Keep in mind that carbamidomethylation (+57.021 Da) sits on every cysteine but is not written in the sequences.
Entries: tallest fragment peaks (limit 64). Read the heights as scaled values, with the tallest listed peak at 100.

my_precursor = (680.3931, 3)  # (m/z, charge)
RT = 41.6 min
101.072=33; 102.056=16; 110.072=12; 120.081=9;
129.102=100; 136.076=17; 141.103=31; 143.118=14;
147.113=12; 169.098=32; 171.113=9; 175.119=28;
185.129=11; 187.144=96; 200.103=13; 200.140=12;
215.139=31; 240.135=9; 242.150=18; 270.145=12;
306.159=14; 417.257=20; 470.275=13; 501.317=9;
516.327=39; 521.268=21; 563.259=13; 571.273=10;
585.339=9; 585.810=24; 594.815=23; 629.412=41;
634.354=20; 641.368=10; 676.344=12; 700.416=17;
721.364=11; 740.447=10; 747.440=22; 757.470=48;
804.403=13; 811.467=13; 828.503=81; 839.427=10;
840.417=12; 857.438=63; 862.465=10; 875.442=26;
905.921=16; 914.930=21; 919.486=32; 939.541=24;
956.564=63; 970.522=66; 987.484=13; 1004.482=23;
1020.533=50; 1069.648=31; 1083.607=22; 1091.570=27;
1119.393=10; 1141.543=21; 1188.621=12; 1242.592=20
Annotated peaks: 147.113 y1 | 417.257 y3 | 516.327 y4 | 629.412 y5 | 757.470 y6 | 828.503 y7 | 956.564 y8 | 1069.648 y9 | 200.140 b2 | 641.368 b6 | 857.438 b8 | 970.522 b9 | 1083.607 b10 | 129.102 y1-H2O | 740.447 y6-NH3 | 939.541 y8-NH3 | 470.275 y8-NH3²⁺ | 839.427 b8-H2O | 840.417 b8-NH3 | 101.072 immonium Q | 102.056 immonium E
Candidates, best first:
#1 KALAEQSEIIQAQLVNRK	very high
Mods: none
Taxon: Homo sapiens
Neutral mass: 2038.157 Da
Stretches of unproven order: K1-A2, L3-Q6, S7-E8, N16-R17

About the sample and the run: Sample: Homo sapiens. Experimental condition: material: purified centrosomes; extract: centrosome fraction; method: nanoLC-MS/MS, Q Exactive. Digested with trypsin. How were the ions fragmented? By HCD.